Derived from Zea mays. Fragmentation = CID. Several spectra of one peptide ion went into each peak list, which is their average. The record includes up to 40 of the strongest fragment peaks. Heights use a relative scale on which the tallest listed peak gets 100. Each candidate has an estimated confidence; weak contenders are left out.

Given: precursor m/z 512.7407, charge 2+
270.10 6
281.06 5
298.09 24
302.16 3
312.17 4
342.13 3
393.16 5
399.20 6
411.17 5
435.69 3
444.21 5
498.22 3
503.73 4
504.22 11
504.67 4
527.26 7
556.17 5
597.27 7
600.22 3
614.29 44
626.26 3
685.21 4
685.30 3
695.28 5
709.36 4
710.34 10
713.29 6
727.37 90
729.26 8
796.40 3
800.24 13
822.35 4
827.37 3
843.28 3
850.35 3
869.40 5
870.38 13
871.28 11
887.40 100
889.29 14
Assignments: 270.10 is a2, 298.09 is b2, 312.17 is y2, 393.16 is b3-H2O, 399.20 is y3, 411.17 is b3, 435.69 is y7-NH3^2, 444.21 is y7^2, 503.73 is p-H2O^2, 504.22 is p-NH3^2, 527.26 is y4, 597.27 is y5-NH3, 614.29 is y5, 626.26 is b5, 685.30 is a6, 695.28 is b6-H2O, 709.36 is y6-H2O, 710.34 is y6-NH3, 713.29 is b6, 727.37 is y6, 822.35 is a7, 850.35 is b7, 869.40 is y7-H2O, 870.38 is y7-NH3, 887.40 is y7
Candidate peptides:
- HC[+57.0215]LSQSHR, probability 99%
Bonds covered: 7 of 7